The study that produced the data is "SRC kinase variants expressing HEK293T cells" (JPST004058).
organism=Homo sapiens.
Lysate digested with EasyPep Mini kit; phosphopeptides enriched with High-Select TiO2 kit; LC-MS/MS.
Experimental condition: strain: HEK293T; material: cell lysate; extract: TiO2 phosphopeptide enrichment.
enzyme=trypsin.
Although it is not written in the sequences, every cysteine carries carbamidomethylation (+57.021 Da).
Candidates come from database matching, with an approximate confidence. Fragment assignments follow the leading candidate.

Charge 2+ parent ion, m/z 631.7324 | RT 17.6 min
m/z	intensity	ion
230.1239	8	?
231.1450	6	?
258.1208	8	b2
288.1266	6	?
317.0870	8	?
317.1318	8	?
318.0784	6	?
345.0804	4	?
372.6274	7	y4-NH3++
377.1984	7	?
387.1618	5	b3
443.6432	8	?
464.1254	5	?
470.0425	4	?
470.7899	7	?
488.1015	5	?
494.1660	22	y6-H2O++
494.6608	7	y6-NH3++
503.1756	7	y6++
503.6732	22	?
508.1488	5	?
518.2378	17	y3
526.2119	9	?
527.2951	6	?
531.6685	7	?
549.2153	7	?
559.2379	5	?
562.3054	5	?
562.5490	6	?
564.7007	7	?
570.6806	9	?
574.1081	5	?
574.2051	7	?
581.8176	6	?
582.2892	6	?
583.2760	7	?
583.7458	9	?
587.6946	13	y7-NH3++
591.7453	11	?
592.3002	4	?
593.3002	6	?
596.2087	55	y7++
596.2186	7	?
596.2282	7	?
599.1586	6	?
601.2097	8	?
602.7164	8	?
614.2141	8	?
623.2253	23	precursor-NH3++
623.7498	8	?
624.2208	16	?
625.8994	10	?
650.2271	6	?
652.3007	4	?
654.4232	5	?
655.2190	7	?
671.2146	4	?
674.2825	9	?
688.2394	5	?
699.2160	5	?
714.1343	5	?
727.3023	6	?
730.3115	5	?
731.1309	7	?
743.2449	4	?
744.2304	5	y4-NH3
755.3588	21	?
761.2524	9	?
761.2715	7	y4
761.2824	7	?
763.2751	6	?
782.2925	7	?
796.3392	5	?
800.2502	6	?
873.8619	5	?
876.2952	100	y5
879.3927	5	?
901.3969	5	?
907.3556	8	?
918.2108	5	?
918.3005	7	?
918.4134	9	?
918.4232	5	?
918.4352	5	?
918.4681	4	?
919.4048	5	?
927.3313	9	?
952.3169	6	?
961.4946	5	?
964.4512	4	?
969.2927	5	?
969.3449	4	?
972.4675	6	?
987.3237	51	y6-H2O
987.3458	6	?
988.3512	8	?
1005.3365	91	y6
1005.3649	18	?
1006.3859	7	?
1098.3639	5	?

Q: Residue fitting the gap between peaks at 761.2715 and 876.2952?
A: Gap 115.0237: aspartate (D), residue mass 115.0269.

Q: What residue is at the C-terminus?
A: Lysine, i.e. K.

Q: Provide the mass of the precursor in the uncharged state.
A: From (m/z − 1.00728) × 2 we get 1261.450 Da.

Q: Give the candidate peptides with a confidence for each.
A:
1) AWEDY(+79.97)Y(+79.97)KK	99%

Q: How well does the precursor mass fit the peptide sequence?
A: m/z (calc) = 631.7302; error = +3.5 ppm.